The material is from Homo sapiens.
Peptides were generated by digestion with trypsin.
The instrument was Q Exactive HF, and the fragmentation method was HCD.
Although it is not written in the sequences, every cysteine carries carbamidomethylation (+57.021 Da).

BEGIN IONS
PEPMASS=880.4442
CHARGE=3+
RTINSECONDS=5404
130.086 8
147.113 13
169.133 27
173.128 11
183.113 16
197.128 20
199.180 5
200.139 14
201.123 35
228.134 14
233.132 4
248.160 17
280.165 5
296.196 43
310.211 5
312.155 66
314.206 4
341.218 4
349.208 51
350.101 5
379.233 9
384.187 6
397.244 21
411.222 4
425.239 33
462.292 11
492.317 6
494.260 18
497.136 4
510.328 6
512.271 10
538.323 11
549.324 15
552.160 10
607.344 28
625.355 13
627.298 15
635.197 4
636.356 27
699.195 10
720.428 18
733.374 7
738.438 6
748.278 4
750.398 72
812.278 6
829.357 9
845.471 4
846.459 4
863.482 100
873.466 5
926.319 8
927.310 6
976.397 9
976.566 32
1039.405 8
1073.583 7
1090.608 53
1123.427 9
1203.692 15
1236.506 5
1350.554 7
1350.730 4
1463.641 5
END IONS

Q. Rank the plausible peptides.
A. ISIPVDISDSDM(ox)M(ox)LNIINSSITTK
Estimated probability: 99%

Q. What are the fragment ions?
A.
- y1-NH3, 130.09
- y1, 147.11
- int. PV-CO, 169.13
- a2, 173.13
- b2-H2O, 183.11
- int. PV, 197.13
- int. LN-CO, 200.14
- b2, 201.12
- int. LN, 228.13
- y2, 248.16
- b3-H2O, 296.20
- int. IPV, 310.21
- int. PVD, 312.16
- b3, 314.21
- int. LNI, 341.22
- y3, 349.21
- int. SDM(ox), 350.10
- int. SIPV, 397.24
- int. IPVD, 425.24
- y4, 462.29
- b5-H2O, 492.32
- int. SDM(ox)M(ox), 497.14
- b5, 510.33
- int. PVDIS, 512.27
- y5, 549.32
- b6-H2O, 607.34
- b6, 625.36
- int. PVDISD, 627.30
- y6, 636.36
- b7-H2O, 720.43
- y7-NH3, 733.37
- b7, 738.44
- y7, 750.40
- y8-H2O, 845.47
- y8-NH3, 846.46
- y8, 863.48
- y9, 976.57
- y10-NH3, 1073.58
- y10, 1090.61
- y11, 1203.69
- y12, 1350.73

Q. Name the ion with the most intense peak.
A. m/z 863.482 is due to y8, that is, the last 8 residues (INSSITTK), charge 1+.

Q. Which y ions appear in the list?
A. y1, y2, y3, y4, y5, y6, y7, y8, y9, y10, y11 and y12.

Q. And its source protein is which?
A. T-complex protein 1 subunit gamma (CCT3, P49368), residues 140 to 163.

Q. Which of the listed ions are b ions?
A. b2, b3, b5, b6 and b7.